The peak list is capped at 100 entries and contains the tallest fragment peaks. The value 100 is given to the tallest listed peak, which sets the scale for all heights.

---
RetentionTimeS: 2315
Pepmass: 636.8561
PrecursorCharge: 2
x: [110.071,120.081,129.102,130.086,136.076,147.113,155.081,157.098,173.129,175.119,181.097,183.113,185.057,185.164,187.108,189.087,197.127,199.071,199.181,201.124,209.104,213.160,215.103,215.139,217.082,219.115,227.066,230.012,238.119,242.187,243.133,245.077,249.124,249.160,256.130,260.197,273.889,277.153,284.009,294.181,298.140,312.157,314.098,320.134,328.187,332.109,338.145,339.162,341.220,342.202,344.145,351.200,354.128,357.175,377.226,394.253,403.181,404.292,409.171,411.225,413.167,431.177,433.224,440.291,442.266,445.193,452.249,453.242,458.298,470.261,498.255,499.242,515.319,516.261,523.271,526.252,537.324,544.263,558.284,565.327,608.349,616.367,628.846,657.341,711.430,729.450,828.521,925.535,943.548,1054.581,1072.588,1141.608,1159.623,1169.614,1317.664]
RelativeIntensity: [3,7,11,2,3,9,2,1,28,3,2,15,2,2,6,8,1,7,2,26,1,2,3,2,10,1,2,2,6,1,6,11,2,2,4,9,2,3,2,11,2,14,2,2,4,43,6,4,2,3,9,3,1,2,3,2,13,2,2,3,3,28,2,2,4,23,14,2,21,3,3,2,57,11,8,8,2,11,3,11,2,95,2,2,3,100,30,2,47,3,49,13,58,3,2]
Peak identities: 129.102 = y1-H2O, 130.086 = y1-NH3, 147.113 = y1, 155.081 = GP internal, 173.129 = a2, 183.113 = b2-H2O, 185.164 = VI-CO internal, 187.108 = DV-CO internal, 189.087 = SE-CO internal, 197.127 = IT-H2O internal, 199.071 = SE-H2O internal, 201.124 = b2, 213.160 = VI internal, 215.103 = DV internal, 215.139 = IT internal, 217.082 = SE internal, 227.066 = ED-H2O internal, 238.119 = TGP-H2O internal, 242.187 = y2-H2O, 245.077 = ED internal, 256.130 = TGP internal, 260.197 = y2, 312.157 = b3-H2O, 314.098 = SED-H2O internal, 328.187 = DVI internal, 332.109 = SED internal, 344.145 = EDV internal, 357.175 = TGPT internal, 431.177 = SEDV internal, 440.291 = y4-H2O, 445.193 = b4, 458.298 = y4, 515.319 = y5, 526.252 = b5-H2O, 544.263 = b5, 616.367 = y6, 657.341 = b6, 729.450 = y7, 828.521 = y8, 925.535 = y9-H2O, 943.548 = y9, 1054.581 = y10-H2O, 1072.588 = y10, 1141.608 = y11-H2O, 1159.623 = y11
ID: ISEDVITGPTIK
ID confidence: almost certain
Next best: none found
Formula: C56H97N13O20; Calculated mass: 1271.6973 Da; Mass error: +0.3 ppm; Matched intensity: 81%; Protein's organism: Homo sapiens; Order taken from the database: P9-T10

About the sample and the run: Source organism: Homo sapiens. Fragmentation = HCD.